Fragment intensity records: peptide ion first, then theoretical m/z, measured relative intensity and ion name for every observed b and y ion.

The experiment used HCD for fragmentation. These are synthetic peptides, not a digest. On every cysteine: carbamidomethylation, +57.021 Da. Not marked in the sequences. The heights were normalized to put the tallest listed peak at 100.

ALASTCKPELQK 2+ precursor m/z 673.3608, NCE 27
147.11 25 y1
185.13 55 b2
256.17 25 b3
275.17 12 y2
343.20 6 b4
388.26 13 y3
451.74 3 y7^2
502.27 6 y8^2
545.78 51 y9^2
581.30 100 y10^2
614.35 40 y5
637.84 22 y11^2
732.37 6 b7
742.45 18 y6
902.48 27 y7
958.47 12 b9
1003.52 26 y8
1071.55 10 b10
1090.56 40 y9
1161.59 43 y10
1199.61 17 b11

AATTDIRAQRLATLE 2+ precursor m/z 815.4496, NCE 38
143.08 14 b2
148.06 8 y1
244.13 10 b3
261.14 12 y2
362.19 1 y3
460.20 5 b5
529.31 4 y9^2
542.80 11 b10^2
585.85 100 y10^2
599.34 3 b11^2
634.86 5 b12^2
643.36 3 y11^2
685.38 7 b13^2
693.89 1 y12^2
702.41 4 y6
729.39 5 b7
741.92 4 b14^2
779.93 1 y14^2
800.43 1 b8
830.47 4 y7
901.51 16 y8
928.48 3 b9
1268.71 7 b12
1369.75 4 b13

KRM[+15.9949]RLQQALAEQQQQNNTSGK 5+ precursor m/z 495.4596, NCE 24
147.11 7 y1
196.61 3 y4^2
204.13 14 y2
291.17 31 y3
319.85 5 b7^3
343.53 43 b8^3
374.68 7 y7^2
381.23 35 b9^3
392.21 29 y4
404.90 33 b10^3
432.24 3 b3
438.71 10 y8^2
447.92 49 b11^3
479.27 11 b7^2
490.61 53 b12^3
502.74 10 y9^2
506.26 29 y5
514.79 91 b8^2
533.29 24 b13^3
566.77 8 y10^2
571.33 80 b9^2
575.98 13 b14^3
606.85 100 b10^2
618.66 8 b15^3
620.30 45 y6
631.29 8 y11^2
656.68 6 b16^3
666.81 12 y12^2
671.37 78 b11^2
694.69 4 b17^3
730.36 4 y19^3
735.40 33 b12^2
748.36 29 y7
799.43 7 b13^2
876.42 13 y8
1004.48 3 y9

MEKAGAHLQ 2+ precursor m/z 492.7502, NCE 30
147.08 84 y1
260.16 41 y2
261.09 44 b2
362.71 72 y7^2
363.17 33 b7^2
389.19 8 b3
397.22 21 y3
419.72 18 b8^2
427.23 23 y8^2
460.22 17 b4
468.26 6 y4
525.28 47 y5
588.28 6 b6
596.32 100 y6
724.41 83 y7
725.34 28 b7
838.42 24 b8
853.45 30 y8

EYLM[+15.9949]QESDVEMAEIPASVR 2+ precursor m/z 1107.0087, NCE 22
175.12 3 y1
274.19 2 y2
361.22 3 y3
529.31 100 y5
642.39 16 y6
771.44 12 y7
842.47 10 y8
904.41 6 y16^2
960.96 7 y17^2
973.51 8 y9
1102.56 16 y10
1111.46 10 b9
1201.62 3 y11
1240.50 8 b10
1316.65 4 y12
1371.54 6 b11
1403.68 11 y13
1442.58 7 b12
1532.73 6 y14
1571.62 10 b13
1660.78 3 y15
1684.71 24 b14

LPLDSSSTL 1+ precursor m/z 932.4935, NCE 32
211.14 100 b2
233.15 12 y2
320.18 5 y3
324.23 25 b3
439.26 91 b4
494.25 3 y5
526.29 44 b5
609.27 6 y6
613.32 18 b6
700.35 11 b7
722.36 4 y7
801.40 23 b8
819.41 75 y8

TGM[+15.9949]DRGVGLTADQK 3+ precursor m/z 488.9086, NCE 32
147.11 25 y1
159.08 29 b2
275.17 67 y2
281.65 10 y5^2
289.12 2 b5^2
306.11 3 b3
317.63 3 b6^2
338.19 2 y6^2
367.17 5 b7^2
390.20 31 y3
395.68 5 b8^2
452.22 6 b9^2
461.24 46 y4
502.75 4 b10^2
522.79 8 y10^2
562.28 100 y5
577.24 3 b5
580.31 22 y11^2
634.26 18 b6
653.82 35 y12^2
675.37 9 y6
682.34 68 y13^2
732.39 47 y7
790.35 59 b8
888.48 2 y9
903.44 19 b9
1004.48 2 b10

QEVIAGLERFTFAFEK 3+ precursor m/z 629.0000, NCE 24
258.11 9 b2
357.18 6 b3
587.80 6 y9^2
641.33 3 y5
644.34 3 y10^2
672.85 61 y11^2
708.37 100 y12^2
764.91 42 y13^2
814.45 30 y14^2
878.97 3 y15^2

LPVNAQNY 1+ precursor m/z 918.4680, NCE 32
182.08 8 y1
211.14 62 b2
296.12 27 y2
310.21 34 b3
424.18 28 y3
424.26 98 b4
495.29 100 b5
609.26 12 y5
623.35 54 b6
737.39 24 b7
805.38 44 y7

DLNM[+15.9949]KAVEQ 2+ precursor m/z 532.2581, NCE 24
147.08 45 y1
229.12 43 b2
276.12 26 y2
343.16 8 b3
345.17 11 b6^2
375.19 5 y3
394.70 12 b7^2
418.20 32 y7^2
459.22 70 b8^2
474.74 3 y8^2
490.20 12 b4
574.32 9 y5
618.29 8 b5
689.33 46 b6
721.35 11 y6
788.40 85 b7
835.40 35 y7
917.44 100 b8

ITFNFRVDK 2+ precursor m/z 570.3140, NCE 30
147.11 13 y1
215.14 37 b2
262.14 6 y2
361.21 3 y3
389.71 4 y6^2
463.25 58 y7^2
497.26 1 b8^2
513.77 79 y8^2
517.31 6 y4
623.32 3 b5
664.38 17 y5
778.42 42 y6
779.42 25 b6
878.49 5 b7
925.49 100 y7
993.52 15 b8
1026.54 50 y8